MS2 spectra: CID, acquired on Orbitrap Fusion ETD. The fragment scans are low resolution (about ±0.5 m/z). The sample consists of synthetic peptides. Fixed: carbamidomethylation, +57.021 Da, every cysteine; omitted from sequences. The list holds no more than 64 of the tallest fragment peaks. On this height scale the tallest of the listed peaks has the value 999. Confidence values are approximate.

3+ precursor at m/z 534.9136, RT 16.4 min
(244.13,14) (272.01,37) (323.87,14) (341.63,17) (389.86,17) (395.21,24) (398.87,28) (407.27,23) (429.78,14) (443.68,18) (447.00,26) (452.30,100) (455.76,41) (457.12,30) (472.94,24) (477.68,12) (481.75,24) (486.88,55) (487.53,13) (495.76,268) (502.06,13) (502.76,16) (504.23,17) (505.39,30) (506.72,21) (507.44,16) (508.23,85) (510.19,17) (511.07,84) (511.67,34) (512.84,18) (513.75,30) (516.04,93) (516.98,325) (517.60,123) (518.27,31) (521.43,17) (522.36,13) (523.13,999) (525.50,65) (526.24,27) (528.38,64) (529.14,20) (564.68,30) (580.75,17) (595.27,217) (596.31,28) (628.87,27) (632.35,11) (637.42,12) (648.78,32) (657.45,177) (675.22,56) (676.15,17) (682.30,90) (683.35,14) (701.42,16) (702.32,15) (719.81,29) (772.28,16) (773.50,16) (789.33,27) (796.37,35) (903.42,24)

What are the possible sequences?
ECGKAFNNSSTLM(ox)K
Reliability: secure

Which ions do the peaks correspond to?
m/z 407.27: y3
m/z 508.23: y4
m/z 595.27: y5
m/z 682.30: y6
m/z 796.37: y7
m/z 398.87: y7++
m/z 455.76: y8++
m/z 564.68: y10++
m/z 628.87: y11++
m/z 657.45: y12++
m/z 272.01: b2-H2O
m/z 457.12: b4-H2O
m/z 675.22: b6-H2O
m/z 789.33: b7-H2O
m/z 452.30: b8-H2O++
m/z 495.76: b9-H2O++
m/z 596.31: y5 isotope
m/z 676.15: b6-H2O isotope
m/z 683.35: y6 isotope

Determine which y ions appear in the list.
y3, y4, y5, y6, y7, y8, y10, y11 and y12.

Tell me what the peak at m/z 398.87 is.
The annotation at m/z 398.87 is y7++, which stands for the last 7 residues (NSSTLMK), charge 2+.